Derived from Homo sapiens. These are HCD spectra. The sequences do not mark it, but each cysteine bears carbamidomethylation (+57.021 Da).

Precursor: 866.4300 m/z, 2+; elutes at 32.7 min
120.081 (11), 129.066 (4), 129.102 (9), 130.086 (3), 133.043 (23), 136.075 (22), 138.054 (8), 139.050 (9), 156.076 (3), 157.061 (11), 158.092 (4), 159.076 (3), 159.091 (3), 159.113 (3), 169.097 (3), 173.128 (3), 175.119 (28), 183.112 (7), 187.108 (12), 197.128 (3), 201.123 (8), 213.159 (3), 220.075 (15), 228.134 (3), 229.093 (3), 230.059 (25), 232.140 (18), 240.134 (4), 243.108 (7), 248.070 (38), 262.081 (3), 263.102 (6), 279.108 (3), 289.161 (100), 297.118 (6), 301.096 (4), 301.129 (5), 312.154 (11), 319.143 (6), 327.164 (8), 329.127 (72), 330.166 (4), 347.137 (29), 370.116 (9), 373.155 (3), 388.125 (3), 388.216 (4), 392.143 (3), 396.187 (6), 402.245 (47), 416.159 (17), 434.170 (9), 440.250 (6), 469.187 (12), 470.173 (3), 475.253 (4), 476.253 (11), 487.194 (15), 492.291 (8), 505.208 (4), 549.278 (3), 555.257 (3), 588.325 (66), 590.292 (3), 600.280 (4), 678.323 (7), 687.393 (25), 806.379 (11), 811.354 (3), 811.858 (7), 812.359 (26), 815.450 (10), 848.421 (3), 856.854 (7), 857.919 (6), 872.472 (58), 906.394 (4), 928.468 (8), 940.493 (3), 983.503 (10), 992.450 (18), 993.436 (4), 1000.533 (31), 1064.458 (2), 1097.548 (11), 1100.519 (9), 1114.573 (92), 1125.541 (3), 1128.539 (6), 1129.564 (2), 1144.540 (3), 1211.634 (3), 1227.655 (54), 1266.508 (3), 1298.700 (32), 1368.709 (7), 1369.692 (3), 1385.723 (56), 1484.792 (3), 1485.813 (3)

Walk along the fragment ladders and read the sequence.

The neutral mass calculated from the precursor m/z 866.4300 and charge 2+ is 1730.845 Da.

y series, read from the C-terminus, beginning at water plus a proton (19.018):
y1 175.119: +156.101 = R
y2 232.140: +57.021 = G
y3 289.161: +57.021 = G
y4 402.245: +113.084 = L/I
y5 588.325: +186.080 = W
y6 687.393: +99.068 = V
y7 815.450: +128.057 = Q
y8 872.472: +57.022 = G
y9 1000.533: +128.061 = Q
y10 1114.573: +114.040 = N
y11 1227.655: +113.082 = L/I
y12 1298.700: +71.045 = A
y13 1385.723: +87.023 = S
y14 1484.792: +99.069 = V
Spacing between the final y ion and MH+: 247.06 = maybe C(+57.02) + S; order not shown

b series from the N-terminal end, starting value H+ (1.007):
b2 248.070: +247.063 = maybe C(+57.02) + S; order not shown
b3 347.137: +99.067 = V
b4 434.170: +87.033 = S
b5 505.208: +71.038 = A
b? 1144.540: +639.332 = a stretch of undetermined residues

Reading, N- to C-terminus: <247.063>VSALNQGQVWLGGR (unresolved stretches are given as masses). Each L may be isoleucine.

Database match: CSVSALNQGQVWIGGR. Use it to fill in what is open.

247.063 = C[Carbamidomethyl]S (calculated 247.063)
Whole peptide: calculated 1730.852 Da, measured 1730.845.

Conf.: very high, 99%
Fragment assignments: 289.161 is y3, 1114.573 is y10, 329.127 is b3-18, 588.325 is y5, 872.472 is y8, 1385.723 is y13, 1227.655 is y11, 402.245 is y4, 248.070 is b2, 1298.700 is y12, 1000.533 is y9, 347.137 is b3, 175.119 is y1, 230.059 is b2-18, 687.393 is y6, 133.043 is a1, 232.140 is y2, 416.159 is b4-18, 487.194 is b5-18, 220.075 is a2, 187.108 is internal-SV, 1097.548 is y10-17, 815.450 is y7, 983.503 is y9-17, 434.170 is b4, 1368.709 is y13-17, 243.108 is internal-NQ, 857.919 is parent-17^2, 319.143 is a3, 505.208 is b5, 158.092 is y1-17, 600.280 is b6-18, 159.113 is internal-SV-28, 1484.792 is y14, 159.091 is Imm-W, 228.134 is internal-LN, 549.278 is y10-17^2, 159.076 is internal-SA, 1144.540 is b11, 169.097 is internal-SV-18